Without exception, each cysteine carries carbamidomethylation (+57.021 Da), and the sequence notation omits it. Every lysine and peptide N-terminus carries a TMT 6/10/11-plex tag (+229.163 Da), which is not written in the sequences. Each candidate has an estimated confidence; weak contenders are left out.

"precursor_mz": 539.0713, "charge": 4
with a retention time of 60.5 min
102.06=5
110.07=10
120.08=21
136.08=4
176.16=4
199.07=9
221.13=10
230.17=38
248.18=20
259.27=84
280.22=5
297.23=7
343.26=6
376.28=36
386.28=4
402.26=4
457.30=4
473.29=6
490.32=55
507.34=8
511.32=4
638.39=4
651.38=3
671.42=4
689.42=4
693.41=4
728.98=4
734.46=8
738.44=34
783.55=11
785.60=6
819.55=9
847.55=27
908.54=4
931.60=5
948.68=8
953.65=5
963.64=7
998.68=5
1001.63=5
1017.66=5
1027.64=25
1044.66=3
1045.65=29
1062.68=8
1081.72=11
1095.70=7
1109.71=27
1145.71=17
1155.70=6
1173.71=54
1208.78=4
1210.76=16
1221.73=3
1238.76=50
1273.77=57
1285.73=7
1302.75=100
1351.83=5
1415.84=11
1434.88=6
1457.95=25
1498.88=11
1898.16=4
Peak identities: 376.28 [y1+ +K], 490.32 [y2+ +N], 738.44 [y4+ +TF], 734.46 [b2+ +KM(+15.99)], 847.55 [b3+ +L], 1045.65 [b5+ +PT], 1173.71 [b6+ +Q], 1302.75 [b7+ +E], 1415.84 [b8+ +I], 473.29 [y2-NH3+], 783.55 [b3-CH4SO+], 1027.64 [b5-H2O+], 1109.71 [b6-CH4SO+], 1155.70 [b6-H2O+], 1238.76 [b7-CH4SO+], 1285.73 [b7-NH3+], 1351.83 [b8-CH4SO+], 1498.88 [b9-H2O+], 819.55 [a3+], 1017.66 [a5+], 1145.71 [a6+], 102.06 [Imm-E], 120.08 [Imm-F], 230.17 [whole tag]
Likeliest peptide: KM(+15.99)LPTQEITFNK
Confidence: 99%
Runners-up: none close
Theoretical neutral mass: 2152.2534 Da; Error: +1.2 ppm; Intensity explained: 60%; Bond coverage: 8 of 11; Protein match: Sporulation protein YdcC (ydcC, P96619); Peptide ends: one end was not made by the enzyme; Residues whose order the peaks leave open: K1-M2, P4-T5, T9-F10

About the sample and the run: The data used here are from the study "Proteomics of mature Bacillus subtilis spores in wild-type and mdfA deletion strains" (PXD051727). Species sampled: Bacillus subtilis PY79. Sample details: strain: PY79; material: mature spores; extract: high pH reversed-phase peptide fraction; fraction: 7. Peptides were produced with trypsin as the protease. Instrument = Orbitrap Fusion.